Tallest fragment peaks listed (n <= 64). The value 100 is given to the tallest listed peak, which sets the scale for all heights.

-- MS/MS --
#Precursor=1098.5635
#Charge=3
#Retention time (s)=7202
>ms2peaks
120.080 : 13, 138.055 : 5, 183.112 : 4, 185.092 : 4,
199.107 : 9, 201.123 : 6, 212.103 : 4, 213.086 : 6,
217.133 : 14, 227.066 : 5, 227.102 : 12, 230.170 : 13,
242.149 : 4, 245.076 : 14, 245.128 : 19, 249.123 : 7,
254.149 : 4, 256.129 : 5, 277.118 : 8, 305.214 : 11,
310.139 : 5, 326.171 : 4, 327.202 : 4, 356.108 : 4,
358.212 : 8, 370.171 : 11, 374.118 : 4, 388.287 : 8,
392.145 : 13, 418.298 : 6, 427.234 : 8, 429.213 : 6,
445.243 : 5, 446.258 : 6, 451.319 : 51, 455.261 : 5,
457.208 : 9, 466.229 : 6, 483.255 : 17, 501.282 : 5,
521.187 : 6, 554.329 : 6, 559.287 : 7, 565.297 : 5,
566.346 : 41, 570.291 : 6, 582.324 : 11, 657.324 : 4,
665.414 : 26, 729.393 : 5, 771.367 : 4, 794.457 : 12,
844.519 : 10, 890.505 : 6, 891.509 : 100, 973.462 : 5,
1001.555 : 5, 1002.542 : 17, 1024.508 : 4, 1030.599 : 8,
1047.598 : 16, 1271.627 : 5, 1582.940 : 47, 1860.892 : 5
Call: ETPFLSNPGTNLVFEDEISALQPEVDK[+304.2071] - 0.60; alternatively other - 0.40
Ion assignments:
  451.319 y1
  566.346 y2
  665.414 y3
  794.457 y4
  891.509 y5
  446.258 y5^2
  1271.627 b12
  1001.555 y6-H2O
  1002.542 y6-NH3
  501.282 y6-H2O^2
  213.086 b2-H2O
  310.139 b3-H2O
  457.208 b4-H2O
  570.291 b5-H2O
  657.324 b6-H2O
  771.367 b7-H2O
  183.112 internal LS-H2O
  199.107 internal TP
  201.123 internal LS
  212.103 internal NP
  217.133 internal PF-CO
  227.066 internal ED-H2O
  227.102 internal PE
  242.149 internal LQ
  245.076 internal ED
  245.128 internal PF
  249.123 internal FE-CO
  256.129 internal PGT
  277.118 internal FE
  326.171 internal PEV
  327.202 internal NLV
  356.108 internal EDE-H2O
  358.212 internal PFL
  370.171 internal NPGT
  374.118 internal EDE
  392.145 internal FED
  445.243 internal PFLS
  483.255 internal PGTNL
  521.187 internal FEDE
  559.287 internal PFLSN
  582.324 internal PGTNLV
  120.080 immonium F
  305.214 cleaved tag

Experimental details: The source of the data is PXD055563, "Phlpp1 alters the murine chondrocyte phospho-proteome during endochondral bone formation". Sample species: Mus musculus. Sample conditions: material: chondrocytes; extract: total protein (unenriched); fraction: 04. Digestion protease: trypsin. Note that the instrument was Orbitrap Fusion Lumos.